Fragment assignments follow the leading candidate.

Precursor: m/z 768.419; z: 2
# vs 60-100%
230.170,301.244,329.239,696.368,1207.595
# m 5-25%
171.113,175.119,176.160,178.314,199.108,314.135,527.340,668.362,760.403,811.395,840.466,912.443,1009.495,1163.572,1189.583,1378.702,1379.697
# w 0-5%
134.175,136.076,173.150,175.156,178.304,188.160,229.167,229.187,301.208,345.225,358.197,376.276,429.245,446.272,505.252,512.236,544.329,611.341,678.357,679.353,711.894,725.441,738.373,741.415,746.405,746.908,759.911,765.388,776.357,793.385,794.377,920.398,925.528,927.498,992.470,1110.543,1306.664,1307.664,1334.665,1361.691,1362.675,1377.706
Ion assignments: 175.12 = y1+ +R; 345.23 = y3+ +GI; 446.27 = y4+ +T; 696.37 = y6+ +SY; 811.40 = y7+ +N[Deamidated]; 912.44 = y8+ +T; 1009.50 = y9+ +P; 505.25 = y9++; 1110.54 = y10+ +T; 1207.60 = y11+ +P; 329.24 = b1+ +[TMT6plex]-V; 527.34 = b3+ +PT; 725.44 = b5+ +PT; 840.47 = b6+ +N[Deamidated]; 927.50 = b7+ +S; 429.25 = y4-NH3+; 678.36 = y6-H2O+; 793.39 = y7-H2O+; 992.47 = y9-NH3+; 1189.58 = y11-H2O+; 301.24 = a1+; 759.91 = p-NH3++; 171.11 = int. GI; 199.11 = int. PT; 314.14 = int. PTN[Deamidated]; 512.24 = int. PTPTN[Deamidated]; 136.08 = imm(Y); 230.17 = tag ion
Leading candidate: [TMT6plex]-VPTPTN[Deamidated]SYTGIR
Match probability: 99%
Calculated monoisotopic mass: 1534.8194 Da
Matched intensity: 76%
Backbone bonds with an ion: 10 of 11
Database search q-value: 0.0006
Neutral mass: 1534.823 Da

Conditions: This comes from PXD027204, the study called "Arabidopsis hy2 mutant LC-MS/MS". The sample was taken from Arabidopsis thaliana. Recorded for this sample: strain: Col-4; material: seedlings; genotype: wild type; medium: half-strength Murashige and Skoog, 1% sucrose, agar; fraction: 5. The protease used was trypsin. These are HCD spectra acquired on Orbitrap Fusion Lumos.